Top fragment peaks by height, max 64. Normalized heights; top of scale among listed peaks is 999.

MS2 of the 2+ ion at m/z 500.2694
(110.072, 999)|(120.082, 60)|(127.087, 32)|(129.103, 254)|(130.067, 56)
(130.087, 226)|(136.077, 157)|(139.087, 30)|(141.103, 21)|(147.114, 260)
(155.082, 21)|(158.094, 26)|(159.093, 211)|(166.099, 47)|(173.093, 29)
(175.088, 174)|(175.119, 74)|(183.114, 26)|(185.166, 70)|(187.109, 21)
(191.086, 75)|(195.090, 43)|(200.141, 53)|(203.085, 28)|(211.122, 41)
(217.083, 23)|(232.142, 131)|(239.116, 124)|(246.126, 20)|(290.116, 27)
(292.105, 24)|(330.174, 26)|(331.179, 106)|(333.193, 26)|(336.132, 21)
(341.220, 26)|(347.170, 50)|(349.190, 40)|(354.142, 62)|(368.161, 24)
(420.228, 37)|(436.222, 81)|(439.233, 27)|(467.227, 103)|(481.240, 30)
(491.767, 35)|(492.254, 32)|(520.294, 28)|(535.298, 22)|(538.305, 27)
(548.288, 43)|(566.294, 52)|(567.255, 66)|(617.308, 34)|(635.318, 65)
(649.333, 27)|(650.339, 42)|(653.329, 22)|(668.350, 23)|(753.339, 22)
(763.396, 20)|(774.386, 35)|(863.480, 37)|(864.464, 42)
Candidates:
#1 HTELVSWK | 99%
PTMs: none
Intensity explained: 48%
Precursor neutral mass: 998.524 Da
Ion assignments:
110.07 imm. H
129.10 y1-H2O
130.09 y1-NH3
147.11 y1
159.09 imm. W
187.11 int(VS)
211.12 a2
239.12 b2
333.19 y2
368.16 b3
420.23 y3
481.24 b4
649.33 b6-H2O

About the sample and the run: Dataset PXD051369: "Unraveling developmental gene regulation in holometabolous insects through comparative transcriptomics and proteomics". This one is from Bombyx mori. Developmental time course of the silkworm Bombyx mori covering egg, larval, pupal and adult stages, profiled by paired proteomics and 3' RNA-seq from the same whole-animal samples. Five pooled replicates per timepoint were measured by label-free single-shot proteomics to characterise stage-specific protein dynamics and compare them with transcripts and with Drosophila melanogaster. The sample: material: whole animal; time: egg, freshly laid (white); stage: egg. Enzymatic digestion was performed using trypsin. Fragment spectra were generated by HCD and measured on Orbitrap Exploris 480.